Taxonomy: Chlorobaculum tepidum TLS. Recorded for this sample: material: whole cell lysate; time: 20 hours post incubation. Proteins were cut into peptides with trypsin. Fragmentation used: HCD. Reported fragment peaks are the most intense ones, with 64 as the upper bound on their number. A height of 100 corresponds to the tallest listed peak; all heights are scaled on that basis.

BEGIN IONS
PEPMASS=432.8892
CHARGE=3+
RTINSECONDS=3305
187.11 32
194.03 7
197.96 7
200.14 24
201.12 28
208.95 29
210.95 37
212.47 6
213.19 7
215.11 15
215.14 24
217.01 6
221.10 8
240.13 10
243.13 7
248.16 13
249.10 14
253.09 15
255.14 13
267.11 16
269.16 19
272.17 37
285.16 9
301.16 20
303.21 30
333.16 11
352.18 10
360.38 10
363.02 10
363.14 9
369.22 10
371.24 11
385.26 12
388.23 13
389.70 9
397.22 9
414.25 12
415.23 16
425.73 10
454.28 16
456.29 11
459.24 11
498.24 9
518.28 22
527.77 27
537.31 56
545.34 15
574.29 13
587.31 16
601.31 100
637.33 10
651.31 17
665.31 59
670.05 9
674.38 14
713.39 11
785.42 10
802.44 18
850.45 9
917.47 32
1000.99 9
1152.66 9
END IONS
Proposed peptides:
- LEHDQELEKR: 99%
Formula: C54H89N17O20 | Mass error: -0.9 ppm | Intensity explained: 21% | Bond coverage: 6 of 9 | Source protein: Ferrous iron transport protein B (feoB-1, Q8KBP3) | Protein positions: 228-237 | Precursor neutral mass: 1295.646 Da
Ions assigned: 215.14 -> a2 | 243.13 -> b2 | 303.21 -> y2 | 352.18 -> y8^3 | 414.25 -> y3-18 | 415.23 -> y3-17 | 459.24 -> y7^2 | 527.77 -> y8^2 | 545.34 -> y4 | 674.38 -> y5 | 785.42 -> y6-17 | 802.44 -> y6 | 917.47 -> y7